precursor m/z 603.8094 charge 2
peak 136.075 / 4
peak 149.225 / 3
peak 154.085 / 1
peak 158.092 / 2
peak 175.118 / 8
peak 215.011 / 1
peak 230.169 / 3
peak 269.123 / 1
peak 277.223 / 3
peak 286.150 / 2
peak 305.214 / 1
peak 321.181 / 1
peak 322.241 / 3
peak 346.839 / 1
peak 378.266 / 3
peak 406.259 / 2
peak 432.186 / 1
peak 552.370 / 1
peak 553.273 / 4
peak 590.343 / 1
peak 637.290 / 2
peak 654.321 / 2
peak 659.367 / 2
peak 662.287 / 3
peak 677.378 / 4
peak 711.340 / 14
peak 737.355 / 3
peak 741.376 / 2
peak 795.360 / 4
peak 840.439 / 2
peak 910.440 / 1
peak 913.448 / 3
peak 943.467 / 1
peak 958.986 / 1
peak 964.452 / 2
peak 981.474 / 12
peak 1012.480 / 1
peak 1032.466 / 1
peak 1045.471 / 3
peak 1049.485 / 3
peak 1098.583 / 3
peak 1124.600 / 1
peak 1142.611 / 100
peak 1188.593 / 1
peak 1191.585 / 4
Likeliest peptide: (tmtpro)-TM(ox)TSYQR
Assignment confidence: high
Not ruled out: none
Modified residues: a TMTpro tag on the N-terminus and oxidation on M2
Calculated monoisotopic mass: 1205.6035 Da
Precursor error: +0.6 ppm
Explained intensity: 19%
From protein: Synaptopodin-2 (Synpo2, Q91YE8)
Precursor neutral mass: 1205.604 Da
Order taken from the database: Y5-Q6
Annotated peaks:
* 136.075 = Y immonium
* 158.092 = y1-NH3
* 175.118 = y1
* 286.150 = y2-NH3
* 305.214 = intact tag
* 378.266 = a1
* 406.259 = b1
* 553.273 = y4
* 590.343 = b3-CH4SO
* 637.290 = y5-NH3
* 654.321 = y5
* 677.378 = b4-CH4SO
* 737.355 = y6-CH4SO
* 741.376 = b4
* 840.439 = b5-CH4SO

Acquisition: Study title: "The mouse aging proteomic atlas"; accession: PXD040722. This sample is of Mus musculus origin. Recorded for this sample: strain: C57BL/6J; genotype: wild type; mixed in run: ages 6, 15, 24 and 30 months. enzyme=trypsin. The spectra were recorded on Orbitrap Fusion Lumos.